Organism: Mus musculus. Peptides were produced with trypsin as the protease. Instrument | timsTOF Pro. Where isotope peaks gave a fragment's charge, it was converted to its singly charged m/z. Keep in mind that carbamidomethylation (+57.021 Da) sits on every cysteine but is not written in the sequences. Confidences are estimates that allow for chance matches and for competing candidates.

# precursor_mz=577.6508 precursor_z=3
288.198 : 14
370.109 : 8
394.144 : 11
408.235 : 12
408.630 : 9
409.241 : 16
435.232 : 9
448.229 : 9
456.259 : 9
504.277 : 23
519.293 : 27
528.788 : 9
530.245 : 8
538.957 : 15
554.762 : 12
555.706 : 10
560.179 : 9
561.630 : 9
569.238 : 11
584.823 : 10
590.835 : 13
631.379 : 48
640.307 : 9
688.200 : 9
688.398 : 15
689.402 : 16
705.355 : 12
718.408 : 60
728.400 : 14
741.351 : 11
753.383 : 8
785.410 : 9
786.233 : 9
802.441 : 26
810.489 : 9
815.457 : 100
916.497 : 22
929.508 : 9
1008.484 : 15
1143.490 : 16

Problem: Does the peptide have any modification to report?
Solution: Nope.

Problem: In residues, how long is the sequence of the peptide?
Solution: Residue count: 15.

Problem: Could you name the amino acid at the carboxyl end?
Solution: Arginine, symbol R.

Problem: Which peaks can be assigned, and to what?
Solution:
288.20 → y2
408.24 → y7(2+)
456.26 → y8-H2O(2+)
504.28 → b4
631.38 → y5
688.40 → b6
718.41 → y6
785.41 → b7-NH3
802.44 → b7
815.46 → y7
916.50 → b8
929.51 → y8

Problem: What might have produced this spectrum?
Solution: VKEFLANNPSLTEIR, firm, 99%

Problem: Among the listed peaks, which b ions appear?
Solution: b4, b6, b7 and b8.